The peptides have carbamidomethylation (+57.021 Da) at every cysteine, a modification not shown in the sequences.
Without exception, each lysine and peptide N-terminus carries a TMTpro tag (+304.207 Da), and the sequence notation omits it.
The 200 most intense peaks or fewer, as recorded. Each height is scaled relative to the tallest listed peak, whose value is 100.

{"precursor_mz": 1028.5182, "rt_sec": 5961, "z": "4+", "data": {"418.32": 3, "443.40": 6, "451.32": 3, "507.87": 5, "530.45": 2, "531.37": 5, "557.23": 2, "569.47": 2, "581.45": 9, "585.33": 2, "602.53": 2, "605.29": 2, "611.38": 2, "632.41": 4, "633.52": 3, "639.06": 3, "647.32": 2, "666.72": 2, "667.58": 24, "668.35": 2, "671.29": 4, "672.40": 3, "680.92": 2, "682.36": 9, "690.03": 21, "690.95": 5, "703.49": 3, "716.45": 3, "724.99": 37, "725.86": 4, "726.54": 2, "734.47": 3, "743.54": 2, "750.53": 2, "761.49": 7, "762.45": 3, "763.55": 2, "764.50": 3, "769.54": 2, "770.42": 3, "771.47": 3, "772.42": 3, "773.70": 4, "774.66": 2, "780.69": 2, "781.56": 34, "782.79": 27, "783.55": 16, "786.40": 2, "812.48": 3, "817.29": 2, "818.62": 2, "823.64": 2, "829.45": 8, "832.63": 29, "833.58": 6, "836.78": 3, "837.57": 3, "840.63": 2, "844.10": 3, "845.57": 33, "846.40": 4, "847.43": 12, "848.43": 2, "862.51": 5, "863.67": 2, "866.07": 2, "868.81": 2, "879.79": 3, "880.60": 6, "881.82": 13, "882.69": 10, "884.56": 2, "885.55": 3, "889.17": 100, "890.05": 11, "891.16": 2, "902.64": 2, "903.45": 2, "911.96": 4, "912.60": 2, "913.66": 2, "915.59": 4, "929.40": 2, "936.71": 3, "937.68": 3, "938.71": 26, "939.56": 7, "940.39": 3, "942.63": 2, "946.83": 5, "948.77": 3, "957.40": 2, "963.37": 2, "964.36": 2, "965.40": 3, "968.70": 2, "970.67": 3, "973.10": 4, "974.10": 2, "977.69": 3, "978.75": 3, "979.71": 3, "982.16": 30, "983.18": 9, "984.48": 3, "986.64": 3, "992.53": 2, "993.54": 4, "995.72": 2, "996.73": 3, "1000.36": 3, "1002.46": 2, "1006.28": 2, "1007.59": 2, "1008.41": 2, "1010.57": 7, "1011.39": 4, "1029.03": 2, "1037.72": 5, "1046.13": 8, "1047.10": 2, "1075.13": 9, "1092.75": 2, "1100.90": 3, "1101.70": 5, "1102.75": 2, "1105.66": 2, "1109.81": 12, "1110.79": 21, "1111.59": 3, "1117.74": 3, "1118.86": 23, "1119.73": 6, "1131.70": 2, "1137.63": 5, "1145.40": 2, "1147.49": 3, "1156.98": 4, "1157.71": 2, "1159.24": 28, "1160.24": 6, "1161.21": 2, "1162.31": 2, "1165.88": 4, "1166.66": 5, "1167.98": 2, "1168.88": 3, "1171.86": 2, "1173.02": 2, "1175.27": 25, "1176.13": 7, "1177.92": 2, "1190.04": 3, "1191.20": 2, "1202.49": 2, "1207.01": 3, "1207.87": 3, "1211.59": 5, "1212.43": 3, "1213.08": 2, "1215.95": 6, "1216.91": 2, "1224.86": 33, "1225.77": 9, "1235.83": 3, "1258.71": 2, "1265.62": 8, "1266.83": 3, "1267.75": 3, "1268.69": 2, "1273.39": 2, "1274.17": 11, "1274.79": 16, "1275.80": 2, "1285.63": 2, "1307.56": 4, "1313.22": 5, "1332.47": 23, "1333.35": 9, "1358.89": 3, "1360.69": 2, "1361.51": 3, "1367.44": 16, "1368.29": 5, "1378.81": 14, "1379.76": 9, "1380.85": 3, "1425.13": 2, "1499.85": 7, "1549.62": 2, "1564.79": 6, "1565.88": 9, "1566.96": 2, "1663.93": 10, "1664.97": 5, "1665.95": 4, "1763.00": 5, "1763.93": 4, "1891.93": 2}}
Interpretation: LITETN[Deamidated]CQLWVVEEQSVSQIDGDFEDYKR
Confidence: 0.95
Mods: deamidation on N6
Formula: C168[13C]14H282N40[15N]4O61S
Monoisotopic mass: 4110.0389 Da
Mass error: +1.2 ppm
Share of listed intensity explained: 52%
Cleavages seen: 24 of 28
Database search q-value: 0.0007
Source protein: ATP-binding cassette sub-family F member 1 (ABCF1, Q8NE71)
Species: Homo sapiens
Neutral mass: 4110.044 Da
Residues whose order the peaks leave open: G22-D23, F24-E25, Y27-R29
Fragment matches:
418.32: b1
531.37: b2
581.45: y6^2
632.41: b3
667.58: y8^2
690.03: b9^2
724.99: y9^2
761.49: b4
762.45: b4 isotope
770.42: y3
781.56: y10^2
832.63: b11^2
845.57: y11^2
862.51: b5
863.67: b5 isotope
885.55: y4
889.17: y12^2
938.71: y13^2
977.69: b6
982.16: y14^2
1046.13: y15^2
1075.13: b15^2
1110.79: y16^2
1118.86: b16^2
1137.63: b7
1159.24: b17-18^2
1175.27: y17^2
1224.86: y18^2
1265.62: b8
1274.17: y19^2
1332.47: b20^2
1367.44: y20^2
1378.81: b9
1379.76: b9 isotope
1564.79: b10
1663.93: b11
1664.97: b11 isotope
1763.00: b12
1763.93: b12 isotope
1891.93: b13

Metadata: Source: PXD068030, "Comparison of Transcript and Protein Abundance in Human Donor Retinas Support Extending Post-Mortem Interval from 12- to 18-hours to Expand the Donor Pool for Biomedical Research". The biological material was derived from Homo sapiens. Sample conditions: material: retina (macular punch inferior to fovea); mixed in multiplex: post-mortem interval 12 h and 18 h, 7 donors; fraction: high pH fraction 23% acetonitrile. enzyme=trypsin. Recorded with CID fragmentation (instrument: Orbitrap Eclipse). MS2 resolution: low (0.5 m/z tolerance).